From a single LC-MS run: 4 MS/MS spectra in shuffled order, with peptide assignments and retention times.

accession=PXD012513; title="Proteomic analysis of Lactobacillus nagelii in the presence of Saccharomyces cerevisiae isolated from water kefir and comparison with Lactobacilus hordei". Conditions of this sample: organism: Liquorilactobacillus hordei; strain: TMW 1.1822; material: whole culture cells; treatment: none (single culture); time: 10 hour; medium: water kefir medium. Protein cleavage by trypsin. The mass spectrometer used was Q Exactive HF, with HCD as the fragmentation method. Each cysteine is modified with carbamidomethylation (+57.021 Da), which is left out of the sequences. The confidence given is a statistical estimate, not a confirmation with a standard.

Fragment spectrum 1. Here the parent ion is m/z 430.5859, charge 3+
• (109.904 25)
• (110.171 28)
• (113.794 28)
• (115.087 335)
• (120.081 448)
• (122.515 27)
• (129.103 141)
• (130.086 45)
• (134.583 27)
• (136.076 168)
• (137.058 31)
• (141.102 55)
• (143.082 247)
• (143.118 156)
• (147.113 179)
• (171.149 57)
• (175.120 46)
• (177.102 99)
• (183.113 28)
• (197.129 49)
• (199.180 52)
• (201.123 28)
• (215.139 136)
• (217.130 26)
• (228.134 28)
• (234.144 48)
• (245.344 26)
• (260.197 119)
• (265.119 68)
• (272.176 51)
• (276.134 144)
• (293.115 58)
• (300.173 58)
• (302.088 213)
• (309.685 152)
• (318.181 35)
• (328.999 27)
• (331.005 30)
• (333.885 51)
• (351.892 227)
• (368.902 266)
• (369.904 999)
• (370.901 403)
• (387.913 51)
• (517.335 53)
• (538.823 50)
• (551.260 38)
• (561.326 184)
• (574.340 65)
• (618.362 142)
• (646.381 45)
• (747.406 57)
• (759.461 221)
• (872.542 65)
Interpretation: AAAGFLLEKEIK
Certainty: 0.99
What each peak is: 120.081: immonium F | 115.087: a2 | 143.082: b2 | 759.461: y6 | 147.113: y1 | 276.134: internal-AGF | 129.103: y1-H2O | 260.197: y2 | 574.340: y10^2+ | 872.542: y7 | 517.335: y4 | 538.823: y9^2+ | 646.381: y5 | 130.086: y1-NH3 | 318.181: internal-GFL
Recorded at 71.7 min

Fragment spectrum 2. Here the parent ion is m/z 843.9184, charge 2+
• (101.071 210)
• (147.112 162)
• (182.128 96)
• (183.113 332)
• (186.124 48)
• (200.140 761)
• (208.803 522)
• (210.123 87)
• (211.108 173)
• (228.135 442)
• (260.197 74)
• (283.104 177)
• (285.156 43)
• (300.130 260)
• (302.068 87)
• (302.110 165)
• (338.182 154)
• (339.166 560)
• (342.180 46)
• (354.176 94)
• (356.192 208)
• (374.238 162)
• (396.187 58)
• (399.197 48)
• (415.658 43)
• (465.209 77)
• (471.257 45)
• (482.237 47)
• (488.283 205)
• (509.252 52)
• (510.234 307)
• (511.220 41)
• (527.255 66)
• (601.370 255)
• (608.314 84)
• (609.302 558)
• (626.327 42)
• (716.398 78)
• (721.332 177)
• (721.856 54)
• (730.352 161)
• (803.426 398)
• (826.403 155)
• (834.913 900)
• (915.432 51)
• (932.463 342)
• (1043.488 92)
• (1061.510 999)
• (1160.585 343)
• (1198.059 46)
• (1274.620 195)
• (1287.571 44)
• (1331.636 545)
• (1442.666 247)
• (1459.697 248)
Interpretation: QVQGNVEESDLNNIK
Certainty: 0.99
What each peak is: 1061.510: y9 | 834.913: precursor-H2O^2+ | 200.140: a2 | 339.166: b3-NH3 | 609.302: b6-NH3 | 1331.636: y12 | 228.135: b2 | 803.426: y7 | 1160.585: y10 | 932.463: y8 | 510.234: b5-NH3 | 300.130: internal-QGN | 601.370: y5 | 1459.697: y13 | 1442.666: y13-NH3 | 101.071: a1 | 356.192: b3 | 488.283: y4 | 1274.620: y11 | 211.108: b2-NH3 | 147.112: y1 | 374.238: y3 | 730.352: y13^2+ | 338.182: b3-H2O | 1043.488: y9-H2O | 210.123: b2-H2O | 608.314: b6-H2O | 716.398: y6 | 260.197: y2 | 527.255: b5 | 396.187: b4-NH3 | 509.252: b5-H2O | 915.432: y8-NH3 | 399.197: internal-VQGN | 471.257: y4-NH3 | 285.156: internal-VQG | 626.327: b6
Recorded at 54.6 min

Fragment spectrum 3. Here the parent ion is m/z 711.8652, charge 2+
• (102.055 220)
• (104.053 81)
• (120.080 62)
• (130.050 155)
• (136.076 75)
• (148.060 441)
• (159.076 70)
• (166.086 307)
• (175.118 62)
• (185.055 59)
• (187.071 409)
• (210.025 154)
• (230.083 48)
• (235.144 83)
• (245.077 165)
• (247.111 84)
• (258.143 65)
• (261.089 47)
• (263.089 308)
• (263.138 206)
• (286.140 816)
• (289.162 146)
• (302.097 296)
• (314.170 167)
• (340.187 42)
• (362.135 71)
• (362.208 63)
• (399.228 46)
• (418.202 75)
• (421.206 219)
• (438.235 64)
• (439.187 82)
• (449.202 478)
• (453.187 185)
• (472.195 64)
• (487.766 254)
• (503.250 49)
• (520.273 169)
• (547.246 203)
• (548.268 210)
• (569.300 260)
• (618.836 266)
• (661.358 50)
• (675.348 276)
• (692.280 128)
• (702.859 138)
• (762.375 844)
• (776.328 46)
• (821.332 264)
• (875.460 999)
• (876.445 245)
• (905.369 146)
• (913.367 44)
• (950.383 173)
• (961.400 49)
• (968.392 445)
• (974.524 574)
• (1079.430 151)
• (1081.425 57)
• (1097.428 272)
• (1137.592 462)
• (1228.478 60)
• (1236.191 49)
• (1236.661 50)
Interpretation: GEVYVLSKEEGGR
Certainty: 0.99
What each peak is: 875.460: y8 | 762.375: y7 | 286.140: b3 | 974.524: y9 | 449.202: b4 | 1137.592: y10 | 187.071: b2 | 675.348: y6 | 618.836: y11^2+ | 569.300: y10^2+ | 487.766: y9^2+ | 102.055: immonium E | 421.206: a4 | 548.268: b5 | 263.138: internal-VY | 547.246: y5 | 520.273: a5 | 289.162: y3 | 702.859: precursor-H2O^2+ | 235.144: internal-VY-CO | 136.076: immonium Y | 418.202: y4 | 159.076: a2 | 258.143: a3 | 438.235: y8^2+ | 362.208: internal-VYV | 175.118: y1 | 661.358: b6 | 1236.661: y11
Recorded at 46.8 min

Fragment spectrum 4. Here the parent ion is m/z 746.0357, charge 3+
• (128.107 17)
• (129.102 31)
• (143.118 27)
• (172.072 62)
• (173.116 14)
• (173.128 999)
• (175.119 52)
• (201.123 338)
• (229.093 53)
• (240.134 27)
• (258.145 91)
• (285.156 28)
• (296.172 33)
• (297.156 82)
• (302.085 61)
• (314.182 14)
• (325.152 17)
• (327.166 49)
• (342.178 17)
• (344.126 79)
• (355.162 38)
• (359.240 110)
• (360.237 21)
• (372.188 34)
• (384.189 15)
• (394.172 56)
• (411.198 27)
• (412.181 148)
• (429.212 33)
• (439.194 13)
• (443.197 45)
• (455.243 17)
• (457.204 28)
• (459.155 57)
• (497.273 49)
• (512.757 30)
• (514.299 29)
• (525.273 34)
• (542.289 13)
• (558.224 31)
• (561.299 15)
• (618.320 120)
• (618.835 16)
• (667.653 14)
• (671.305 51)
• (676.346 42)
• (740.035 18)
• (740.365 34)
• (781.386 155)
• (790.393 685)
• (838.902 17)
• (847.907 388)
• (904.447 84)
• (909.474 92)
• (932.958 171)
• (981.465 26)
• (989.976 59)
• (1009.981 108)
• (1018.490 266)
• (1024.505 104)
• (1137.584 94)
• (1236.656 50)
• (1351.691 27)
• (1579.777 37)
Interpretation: SLGNGIDPMDVIDKYGSDALR
Certainty: 0.99
What each peak is: 173.128: a2 | 790.393: y14^2+ | 847.907: y15^2+ | 201.123: b2 | 1018.490: y19^2+ | 932.958: y17^2+ | 781.386: y7 | 412.181: b5-NH3 | 618.320: y6 | 359.240: y3 | 1009.981: y19-NH3^2+ | 1024.505: y9 | 1137.584: y10 | 909.474: y8 | 258.145: b3 | 904.447: y16^2+ | 344.126: internal-DPM | 172.072: internal-GN | 989.976: y18^2+ | 459.155: internal-DPMD | 229.093: internal-GNG | 175.119: y1 | 671.305: internal-PMDVID | 1236.656: y11 | 443.197: internal-PMDV | 676.346: y12^2+ | 355.162: b4-NH3 | 1579.777: y14 | 740.365: precursor-NH3^3+ | 372.188: b4 | 429.212: b5 | 512.757: y9^2+ | 514.299: a6 | 285.156: internal-LGN | 1351.691: y12 | 240.134: b3-H2O | 411.198: b5-H2O | 981.465: y18-NH3^2+ | 740.035: precursor-H2O^3+ | 342.178: internal-LGNG | 455.243: y8^2+ | 838.902: y15-H2O^2+ | 618.835: y11^2+ | 561.299: y5 | 542.289: b6
Recorded at 104.5 min